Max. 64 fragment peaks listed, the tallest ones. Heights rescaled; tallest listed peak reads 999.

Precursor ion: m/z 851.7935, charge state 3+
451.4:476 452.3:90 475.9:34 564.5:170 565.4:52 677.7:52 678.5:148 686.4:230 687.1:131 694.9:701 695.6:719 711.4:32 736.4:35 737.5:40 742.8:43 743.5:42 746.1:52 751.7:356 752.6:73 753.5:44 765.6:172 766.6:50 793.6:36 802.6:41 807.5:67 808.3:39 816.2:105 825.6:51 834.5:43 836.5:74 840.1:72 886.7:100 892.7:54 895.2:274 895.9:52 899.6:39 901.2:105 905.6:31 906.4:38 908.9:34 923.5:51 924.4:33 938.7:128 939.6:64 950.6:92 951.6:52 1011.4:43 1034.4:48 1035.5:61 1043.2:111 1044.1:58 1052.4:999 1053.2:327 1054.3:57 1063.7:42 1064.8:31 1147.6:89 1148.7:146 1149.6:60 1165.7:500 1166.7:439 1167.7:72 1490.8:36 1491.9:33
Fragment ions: 451.4: y1 +K[TMTpro], 564.5: y2 +L, 678.5: y3 +N, 765.6: y4 +S, 836.5: y5 +A, 950.6: y6 +N, 475.9: y6^2, 1063.7: y7 +L, 694.9: y10^2 +PDI, 751.7: y11^2 +I, 816.2: y12^2 +E, 901.2: y14^2 +GL, 923.5: b8, 1165.7: b10 +EI, 1490.8: b13 +PDI, 746.1: b13^2, 802.6: b14^2 +L, 895.2: b16^2 +NA, 938.7: b17^2 +S, 736.4: b6-NH3, 906.4: b8-NH3, 1034.4: b9-H2O, 1035.5: b9-NH3, 1147.6: b10-H2O, 1043.2: b19-H2O^2, 686.4: y10-NH3^2 or y10-H2O^2, 1052.4: b19^2 or b9, 1148.7: b10-NH3 or y18^2, 452.3: y1 13C, 565.4: y2 13C, 766.6: y4 13C, 924.4: b8 13C, 951.6: y6 13C, 1064.8: y7 13C, 1166.7: b10 13C, 1491.9: b13 13C
Suggested sequence: QQFEGYGLEIPDILNASNLK[TMTpro] - very strong
Formula: C109[13C]7H182N26[15N]2O36
Calculated mass: 2552.3447 Da
Error: +5.5 ppm
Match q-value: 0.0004
Protein: Translation machinery-associated protein 16 (TMA16, Q96EY4)
Taxon: Homo sapiens
Precursor neutral mass: 2552.359 Da

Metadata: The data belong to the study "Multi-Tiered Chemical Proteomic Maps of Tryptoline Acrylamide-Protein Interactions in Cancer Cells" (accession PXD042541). The sample was obtained from Homo sapiens. The study maps protein targets of stereochemically defined, alkyne-tagged tryptoline acrylamide electrophiles (stereoprobes) in human cancer cells. It combines protein-directed and cysteine-directed activity-based protein profiling of compound-treated cells. Each run appears to combine several compound treatments in one multiplexed sample. The sample: strain: Ramos; material: cells. The enzyme used for digestion was trypsin. The spectra were recorded with CID fragmentation. Low-resolution MS/MS; allow 0.5 m/z on fragment masses.